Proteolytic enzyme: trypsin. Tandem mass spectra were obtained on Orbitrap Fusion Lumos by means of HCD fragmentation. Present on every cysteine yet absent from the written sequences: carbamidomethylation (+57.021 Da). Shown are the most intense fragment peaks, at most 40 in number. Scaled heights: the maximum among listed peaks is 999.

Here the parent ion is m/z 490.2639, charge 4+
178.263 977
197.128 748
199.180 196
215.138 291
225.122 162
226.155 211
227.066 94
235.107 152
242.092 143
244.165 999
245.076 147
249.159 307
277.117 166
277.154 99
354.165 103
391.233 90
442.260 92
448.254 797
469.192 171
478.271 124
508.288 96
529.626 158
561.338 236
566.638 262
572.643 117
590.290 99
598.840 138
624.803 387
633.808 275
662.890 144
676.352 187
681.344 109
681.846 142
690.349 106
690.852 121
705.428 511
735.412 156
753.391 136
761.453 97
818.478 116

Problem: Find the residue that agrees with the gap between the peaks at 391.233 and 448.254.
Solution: The residue matching the gap of 57.021 is glycine (G), residue mass 57.021.

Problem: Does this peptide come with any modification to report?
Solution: No, none to report.

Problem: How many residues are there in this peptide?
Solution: Number of residues: 17.

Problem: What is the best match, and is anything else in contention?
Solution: ELEDFKLQHGSILGFPK
P(correct): 0.99

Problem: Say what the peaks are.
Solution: 215.138 [a2+], 225.122 [b2-H2O+], 226.155 [y2-H2O+], 227.066 [int ED-H2O], 244.165 [y2+], 245.076 [int ED], 354.165 [b3-H2O+], 391.233 [y3+], 442.260 [y12+++], 448.254 [y4+], 469.192 [b4-H2O+], 478.271 [y9++], 529.626 [y14+++], 561.338 [y5+], 572.643 [y15+++], 590.290 [b10-H2O++], 598.840 [y11++], 633.808 [b11-H2O++], 662.890 [y12++], 690.349 [b12-H2O++], 690.852 [b12-H2O++ iso1], 761.453 [y7+], 818.478 [y8+]